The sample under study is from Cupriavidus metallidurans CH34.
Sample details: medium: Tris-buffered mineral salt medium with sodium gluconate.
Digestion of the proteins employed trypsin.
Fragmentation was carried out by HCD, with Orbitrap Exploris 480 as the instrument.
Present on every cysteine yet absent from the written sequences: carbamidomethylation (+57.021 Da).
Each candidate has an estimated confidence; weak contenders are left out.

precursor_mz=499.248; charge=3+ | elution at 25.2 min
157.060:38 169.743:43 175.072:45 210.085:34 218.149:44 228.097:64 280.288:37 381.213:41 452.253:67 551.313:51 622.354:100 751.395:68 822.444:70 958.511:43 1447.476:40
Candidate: PDMRSSAEAVAYAK, probability 90%
Molecular formula: C63H102N18O22S; Matched intensity: 67%; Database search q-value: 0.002; From protein: Aspartyl/glutamyl-tRNA(Asn/Gln) amidotransferase subunit B (gatB, Q1LSE4); Position in protein: 161-174; Species: Cupriavidus metallidurans; Order not fixed by the main ion series: P1-S6, A13-K14
Peak labels: 218.149 y2, 381.213 y3, 452.253 y4, 551.313 y5, 622.354 y6, 751.395 y7, 822.444 y8, 157.060 int. SS-H2O, 175.072 int. SS